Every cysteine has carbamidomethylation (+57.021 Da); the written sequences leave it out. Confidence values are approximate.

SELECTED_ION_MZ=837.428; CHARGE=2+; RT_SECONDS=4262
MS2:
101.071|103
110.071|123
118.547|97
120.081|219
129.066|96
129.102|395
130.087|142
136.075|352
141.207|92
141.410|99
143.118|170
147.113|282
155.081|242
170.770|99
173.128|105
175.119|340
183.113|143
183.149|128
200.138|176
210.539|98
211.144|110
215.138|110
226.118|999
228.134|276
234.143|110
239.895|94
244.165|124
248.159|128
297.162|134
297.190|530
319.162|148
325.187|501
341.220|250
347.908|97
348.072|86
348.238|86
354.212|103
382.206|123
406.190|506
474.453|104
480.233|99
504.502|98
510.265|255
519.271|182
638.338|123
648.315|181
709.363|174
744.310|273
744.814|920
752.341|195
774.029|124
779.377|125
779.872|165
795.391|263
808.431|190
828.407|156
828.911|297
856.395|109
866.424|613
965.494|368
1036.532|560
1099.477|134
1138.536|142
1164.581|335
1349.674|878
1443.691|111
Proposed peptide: PGAVGQQAVAFEISGDK (confidence 99%)
Modified residues: none; Molecular formula: C73H116N20O25; Share of listed intensity explained: 61%; Bond coverage: 14 of 16; Protein match: Pectinesterase (AXG93_2931s1060, A0A176VVN6); Residues: 184-200; Organism: Marchantia polymorpha; Measured neutral mass: 1672.841 Da; Residues whose order the peaks leave open: P1-G2, G15-D16
Assignments: 226.118 = b3, 1349.674 = y13, 866.424 = y8, 1036.532 = y10, 297.190 = a4, 406.190 = y4, 325.187 = b4, 129.102 = y1-H2O, 965.494 = y9, 1164.581 = y11, 828.911 = precursor-NH3(2+), 147.113 = y1, 228.134 = int. GAV, 795.391 = y7, 510.265 = b6, 155.081 = b2, 120.081 = immonium F, 808.431 = b9, 519.271 = y5, 648.315 = y6, 709.363 = b8, 828.407 = precursor-H2O(2+), 319.162 = y3, 130.087 = y1-NH3, 1138.536 = b12-NH3, 382.206 = b5, 101.071 = immonium Q, 354.212 = a5, 129.066 = int. GA

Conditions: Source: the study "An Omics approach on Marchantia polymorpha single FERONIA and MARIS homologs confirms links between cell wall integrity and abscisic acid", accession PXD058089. The sample was taken from Marchantia polymorpha. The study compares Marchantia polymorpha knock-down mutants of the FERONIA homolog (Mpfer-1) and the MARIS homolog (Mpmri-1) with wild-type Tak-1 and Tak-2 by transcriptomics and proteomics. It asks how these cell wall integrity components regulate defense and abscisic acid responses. Sample conditions: run type: fraction series; material: thallus with rhizoids; pooled conditions: Tak-1, Tak-2, Mpfer-1, Mpmri-1; extract: strong cation exchange fractionation; fraction: SCX fraction 5. Proteolysis: trypsin. The peptide ions were fragmented by HCD; the mass spectrometer was Q Exactive Plus.